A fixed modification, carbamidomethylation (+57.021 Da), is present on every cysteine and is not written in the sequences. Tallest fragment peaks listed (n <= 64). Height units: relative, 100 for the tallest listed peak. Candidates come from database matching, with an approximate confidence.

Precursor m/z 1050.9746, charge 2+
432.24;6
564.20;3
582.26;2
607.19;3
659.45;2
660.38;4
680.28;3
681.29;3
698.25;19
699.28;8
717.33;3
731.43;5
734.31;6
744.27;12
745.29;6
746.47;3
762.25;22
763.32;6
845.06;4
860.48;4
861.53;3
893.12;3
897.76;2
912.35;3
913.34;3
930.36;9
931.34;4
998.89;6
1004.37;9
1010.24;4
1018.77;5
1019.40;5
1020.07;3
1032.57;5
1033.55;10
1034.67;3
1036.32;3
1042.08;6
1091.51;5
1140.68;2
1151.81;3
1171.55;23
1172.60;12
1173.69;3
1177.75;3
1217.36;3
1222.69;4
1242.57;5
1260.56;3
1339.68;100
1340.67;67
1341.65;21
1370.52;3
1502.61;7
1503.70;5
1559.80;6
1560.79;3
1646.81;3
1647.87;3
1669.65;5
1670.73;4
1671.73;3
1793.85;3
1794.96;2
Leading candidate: CM(ox)FSGYPAPDVEWISPTK (prob. 99%)
Modified residues: oxidation on M2; Formula: C95H137N21O29S2; Precursor error: +0.7 ppm; Bonds covered: 9 of 17; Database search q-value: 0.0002; Measured neutral mass: 2099.935 Da
Peak labels:
- 432.24: y4
- 731.43: y6
- 734.31: a6
- 744.27: b6-H2O
- 745.29: b6-H2O iso1
- 762.25: b6
- 763.32: b6 iso1
- 860.48: y7
- 861.53: y7 iso1
- 912.35: b8-H2O
- 913.34: b8-NH3
- 930.36: b8
- 931.34: b8 iso1
- 1042.08: p-H2O(2+)
- 1171.55: y10
- 1172.60: y10 iso1
- 1242.57: y11
- 1339.68: y12
- 1340.67: y12 iso1
- 1370.52: b12
- 1559.80: y14
- 1560.79: y14 iso1
- 1646.81: y15
- 1647.87: y15 iso1
- 1669.65: b14
- 1670.73: b14 iso1
- 1793.85: y16
- 1794.96: y16 iso1

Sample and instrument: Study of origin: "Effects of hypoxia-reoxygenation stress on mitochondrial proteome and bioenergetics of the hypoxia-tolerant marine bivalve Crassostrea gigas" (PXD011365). This sample is of Magallana gigas origin. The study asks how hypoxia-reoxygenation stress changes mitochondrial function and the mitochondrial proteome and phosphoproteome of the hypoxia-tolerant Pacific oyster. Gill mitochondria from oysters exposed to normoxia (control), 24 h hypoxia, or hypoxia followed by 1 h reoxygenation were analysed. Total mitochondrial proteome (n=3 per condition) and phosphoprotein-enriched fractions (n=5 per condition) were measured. Recorded for this sample: material: gill mitochondria; extract: phosphoprotein-enriched mitochondrial proteins. The proteins underwent trypsin digestion. Low-resolution MS/MS; allow 0.5 m/z on fragment masses.